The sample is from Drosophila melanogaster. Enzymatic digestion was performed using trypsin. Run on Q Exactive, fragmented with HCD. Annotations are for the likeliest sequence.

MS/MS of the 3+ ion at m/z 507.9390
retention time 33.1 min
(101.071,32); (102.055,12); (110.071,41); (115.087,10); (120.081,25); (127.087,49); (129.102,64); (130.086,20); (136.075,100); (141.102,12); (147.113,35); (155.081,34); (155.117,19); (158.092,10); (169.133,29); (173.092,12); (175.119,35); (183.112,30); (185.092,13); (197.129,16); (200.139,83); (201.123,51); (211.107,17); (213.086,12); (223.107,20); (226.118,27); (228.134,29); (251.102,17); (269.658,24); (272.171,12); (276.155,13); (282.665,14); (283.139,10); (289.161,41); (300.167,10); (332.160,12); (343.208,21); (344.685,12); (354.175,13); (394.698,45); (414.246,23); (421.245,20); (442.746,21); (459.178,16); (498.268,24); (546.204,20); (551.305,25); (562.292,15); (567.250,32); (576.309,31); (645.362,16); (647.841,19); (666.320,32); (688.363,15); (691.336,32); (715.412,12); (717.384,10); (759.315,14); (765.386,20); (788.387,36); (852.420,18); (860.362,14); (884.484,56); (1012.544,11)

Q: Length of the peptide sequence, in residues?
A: Residue count: 14.

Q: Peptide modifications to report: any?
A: No modification to report.

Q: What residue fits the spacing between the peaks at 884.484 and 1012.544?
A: The distance between the peaks is 128.060, which fits the residue mass of glutamine (Q), 128.059.

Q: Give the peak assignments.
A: y1 175.119, y2 272.171, y3 343.208, y4 414.246, y5 551.305, y5^2 276.155, y6 688.363, y6^2 344.685, y8 884.484, y8^2 442.746, y9 1012.544, y12^2 647.841, b2 228.134, y1-17 158.092, y10-17^2 562.292, b2-17 211.107, a2 200.139, int. GPQ 283.139, int. PQQ 354.175, immonium Q 101.071, immonium H 110.071

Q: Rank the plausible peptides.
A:
- NLGPQQPVHHAAPR	99%

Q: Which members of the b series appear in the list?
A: b2.